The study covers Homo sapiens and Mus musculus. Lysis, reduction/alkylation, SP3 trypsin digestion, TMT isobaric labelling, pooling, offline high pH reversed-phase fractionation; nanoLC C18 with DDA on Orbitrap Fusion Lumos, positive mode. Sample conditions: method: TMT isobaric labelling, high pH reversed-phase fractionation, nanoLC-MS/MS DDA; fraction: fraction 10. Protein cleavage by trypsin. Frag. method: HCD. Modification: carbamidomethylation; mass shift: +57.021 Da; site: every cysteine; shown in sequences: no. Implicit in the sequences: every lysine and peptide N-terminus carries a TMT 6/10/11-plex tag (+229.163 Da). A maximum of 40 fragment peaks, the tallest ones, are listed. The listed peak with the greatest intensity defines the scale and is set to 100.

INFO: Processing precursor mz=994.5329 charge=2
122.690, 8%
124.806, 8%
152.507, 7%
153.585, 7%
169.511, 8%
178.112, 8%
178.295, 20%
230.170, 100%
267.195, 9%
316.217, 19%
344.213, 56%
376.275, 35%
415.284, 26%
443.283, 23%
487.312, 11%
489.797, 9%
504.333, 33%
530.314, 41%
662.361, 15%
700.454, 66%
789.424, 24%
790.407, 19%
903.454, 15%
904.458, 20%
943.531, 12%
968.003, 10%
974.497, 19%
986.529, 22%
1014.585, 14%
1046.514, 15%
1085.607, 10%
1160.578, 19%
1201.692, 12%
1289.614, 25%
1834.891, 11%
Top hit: NVSMQNAANEPVQK
Match confidence: 99%
Modified residues: only the fixed ones
Elemental formula: C78[13C]8H144N22[15N]2O27S
Monoisotopic mass: 1987.0563 Da
Intensity explained: 67%
Bond coverage: 10 of 13
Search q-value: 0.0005
Organism: Mus musculus
Precursor neutral mass: 1987.051 Da
Order not fixed by the main ion series: M4-Q5, N9-E10, P11-V12
Identified fragments:
mz,ion
230.17,tag ion
700.45,y4
344.21,b1
530.31,b3
376.28,y1
504.33,y2
415.28,a2
789.42,b5
443.28,b2
974.50,b7
316.22,a1
903.45,b6
1014.59,y7
943.53,y6
487.31,y2-NH3
1085.61,y8